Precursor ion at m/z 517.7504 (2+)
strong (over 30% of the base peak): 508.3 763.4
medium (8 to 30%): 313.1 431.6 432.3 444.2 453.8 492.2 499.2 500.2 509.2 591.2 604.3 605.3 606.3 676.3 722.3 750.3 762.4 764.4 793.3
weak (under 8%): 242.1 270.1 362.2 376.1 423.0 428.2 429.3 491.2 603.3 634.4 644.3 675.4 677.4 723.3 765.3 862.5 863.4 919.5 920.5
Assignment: GALAMAESER
Probability correct: 99%
Alternatives: none in contention
Elemental formula: C41H71N13O16S
Calculated monoisotopic mass: 1033.4862 Da
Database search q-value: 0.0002
Taxon: Chlamydomonas reinhardtii
Assigned peaks: 242.1 b3, 313.1 b4, 444.2 b5, 453.8 y8²⁺, 508.3 precursor-H2O²⁺, 591.2 y5, 644.3 b7, 722.3 y6, 723.3 y6 13C, 793.3 y7

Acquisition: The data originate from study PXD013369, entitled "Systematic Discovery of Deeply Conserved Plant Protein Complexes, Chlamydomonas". The sample was sourced from Chlamydomonas reinhardtii. Sample details: run type: fraction series; strain: UTEX 2337 (cell wall-less); material: whole cells; extract: nuclear extract (CelLytic PN kit); method: size exclusion fractionation (BioSep-SEC-s4000), Orbitrap Fusion; fraction: 14. Protein cleavage by trypsin. The fragment scans are low resolution (about ±0.5 m/z).